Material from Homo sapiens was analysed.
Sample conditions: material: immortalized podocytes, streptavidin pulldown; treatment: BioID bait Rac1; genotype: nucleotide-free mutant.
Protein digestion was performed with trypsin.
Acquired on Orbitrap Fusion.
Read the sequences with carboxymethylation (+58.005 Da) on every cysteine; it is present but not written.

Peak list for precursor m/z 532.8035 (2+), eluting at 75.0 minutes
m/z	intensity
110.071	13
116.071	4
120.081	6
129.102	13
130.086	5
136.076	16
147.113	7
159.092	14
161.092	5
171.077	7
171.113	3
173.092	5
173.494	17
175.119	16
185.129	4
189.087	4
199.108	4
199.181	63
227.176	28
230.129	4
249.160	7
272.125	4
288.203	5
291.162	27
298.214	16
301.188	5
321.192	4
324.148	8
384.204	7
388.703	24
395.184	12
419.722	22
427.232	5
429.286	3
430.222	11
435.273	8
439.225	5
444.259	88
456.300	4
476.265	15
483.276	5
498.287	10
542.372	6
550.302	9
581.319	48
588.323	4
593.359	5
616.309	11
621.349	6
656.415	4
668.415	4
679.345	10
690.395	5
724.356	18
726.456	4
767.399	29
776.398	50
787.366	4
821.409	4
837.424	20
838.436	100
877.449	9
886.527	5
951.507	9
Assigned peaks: 838.436: y(7) | 444.259: y(4) | 199.181: a(2) | 581.319: y(5) | 767.399: y(6) | 227.176: b(2) | 291.162: y(5)(2+) | 419.722: y(7)(2+) | 298.214: b(3) | 175.119: y(1) | 476.265: y(8)(2+) | 159.092: immonium W | 110.071: immonium H | 395.184: AWH internal | 951.507: y(8) | 324.148: WH internal | 384.204: y(6)(2+) | 621.349: b(5) | 593.359: a(5) | 173.092: TA internal | 427.232: y(4)-17 | 821.409: y(7)-17 | 185.129: IA internal | 199.108: PT internal | 171.113: PT-28 internal
Likeliest peptide: IIAWHPTAR
Certainty: 0.99
Modifications: none
Monoisotopic mass: 1063.5927 Da
Precursor mass error: -0.2 ppm
Intensity explained: 62%
Bond coverage: 6 of 8
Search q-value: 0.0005
Protein match: Coronin-1B (CORO1B, Q9BR76)
Location: 137-145
Order not fixed by the main ion series: P6-A8